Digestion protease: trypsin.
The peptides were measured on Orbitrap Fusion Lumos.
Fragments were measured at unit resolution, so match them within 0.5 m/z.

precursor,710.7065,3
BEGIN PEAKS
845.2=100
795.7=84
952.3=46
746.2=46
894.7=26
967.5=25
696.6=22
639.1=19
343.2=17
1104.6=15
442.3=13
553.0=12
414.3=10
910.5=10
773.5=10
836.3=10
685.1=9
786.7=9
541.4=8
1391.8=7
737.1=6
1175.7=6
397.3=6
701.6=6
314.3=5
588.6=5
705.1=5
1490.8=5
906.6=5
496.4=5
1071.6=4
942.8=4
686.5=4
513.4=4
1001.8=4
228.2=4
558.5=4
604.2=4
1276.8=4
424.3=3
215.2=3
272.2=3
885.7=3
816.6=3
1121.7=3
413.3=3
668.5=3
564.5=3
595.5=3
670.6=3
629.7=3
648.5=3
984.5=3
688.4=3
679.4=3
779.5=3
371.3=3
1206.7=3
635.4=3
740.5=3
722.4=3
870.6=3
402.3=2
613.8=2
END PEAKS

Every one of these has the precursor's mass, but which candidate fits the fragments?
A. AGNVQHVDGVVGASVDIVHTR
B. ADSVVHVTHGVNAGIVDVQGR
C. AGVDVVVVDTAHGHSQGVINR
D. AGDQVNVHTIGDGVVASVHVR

Which one? C, AGVDVVVVDTAHGHSQGVINR. Tally of matched b and y ions: 4 for A, 4 for B, 28 for C and 4 for D.

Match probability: 99%
Peak assignments: b3 (228.2) | y2-NH3 (272.2) | b4 (343.2) | y3 (402.3) | a5 (414.3) | b5-H2O (424.3) | b5 (442.3) | a6 (513.4) | b6 (541.4) | y10++ (553.0) | y5 (558.5) | y11++ (588.6) | y12++ (639.1) | b14++ (679.4) | y6 (686.5) | y13++ (696.6) | y14++ (746.2) | y7 (773.5) | y15-H2O++ or b16++ (786.7) | y15++ (795.7) | y16-H2O++ (836.3) | y16++ (845.2) | y17++ (894.7) | y8 (910.5) | y18++ (952.3) | y9 (967.5) | y19++ (1001.8) | y10 (1104.6) | y11 (1175.7) | y12 (1276.8) | y13 (1391.8) | y14 (1490.8)